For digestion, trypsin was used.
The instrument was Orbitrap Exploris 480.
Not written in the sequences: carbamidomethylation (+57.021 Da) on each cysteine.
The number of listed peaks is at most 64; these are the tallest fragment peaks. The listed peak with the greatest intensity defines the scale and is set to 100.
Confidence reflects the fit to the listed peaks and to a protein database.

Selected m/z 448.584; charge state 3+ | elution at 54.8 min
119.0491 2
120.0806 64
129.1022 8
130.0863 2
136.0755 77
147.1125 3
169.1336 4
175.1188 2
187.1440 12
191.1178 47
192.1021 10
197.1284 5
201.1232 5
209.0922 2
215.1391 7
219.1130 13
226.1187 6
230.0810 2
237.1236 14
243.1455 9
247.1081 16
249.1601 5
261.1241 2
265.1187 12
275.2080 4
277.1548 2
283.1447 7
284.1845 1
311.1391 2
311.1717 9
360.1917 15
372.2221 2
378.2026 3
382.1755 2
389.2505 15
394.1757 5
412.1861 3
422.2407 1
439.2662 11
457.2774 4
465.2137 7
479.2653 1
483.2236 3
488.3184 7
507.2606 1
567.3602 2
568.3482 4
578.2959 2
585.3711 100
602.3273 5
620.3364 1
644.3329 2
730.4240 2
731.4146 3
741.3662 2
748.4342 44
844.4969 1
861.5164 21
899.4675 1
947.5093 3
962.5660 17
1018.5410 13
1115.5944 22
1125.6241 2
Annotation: 120.08 [F immonium] | 129.10 [y1-H2O] | 130.09 [y1-NH3] | 136.08 [Y immonium] | 147.11 [y1] | 169.13 [PV-CO internal] | 187.14 [TL-CO internal] | 191.12 [a2] | 197.13 [PV internal] | 215.14 [TL internal] | 219.11 [b2] | 237.12 [YT-CO internal] | 243.15 [NK internal] | 247.11 [YT-H2O internal] | 249.16 [LY-CO internal] | 261.12 [YP internal] | 265.12 [YT internal] | 275.21 [y2] | 277.15 [LY internal] | 283.14 [FY-CO internal] | 311.14 [FY internal] | 311.17 [PVN internal] | 360.19 [YPV internal] | 372.22 [y3-NH3] | 378.20 [YTL internal] | 382.18 [b3] | 389.25 [y3] | 394.18 [FYT-H2O internal] | 412.19 [FYT internal] | 439.27 [PVNK internal] | 465.21 [b4-H2O] | 483.22 [b4] | 488.32 [y4] | 568.35 [y5-NH3] | 578.30 [b5-H2O] | 585.37 [y5] | 731.41 [y6-NH3] | 741.37 [b6-H2O] | 748.43 [y6] | 844.50 [y7-NH3] | 861.52 [y7] | 962.57 [y8] | 1125.62 [y9]
Likeliest peptide: AFYTLYPVNKK - 0.99
Mods: none
Elemental formula: C66H98N14O16
Calculated monoisotopic mass: 1342.7285 Da
Matched intensity: 87%
Bonds covered: 9 of 10
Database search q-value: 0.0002
Observed mass: 1342.730 Da
Termini: one end was not made by the enzyme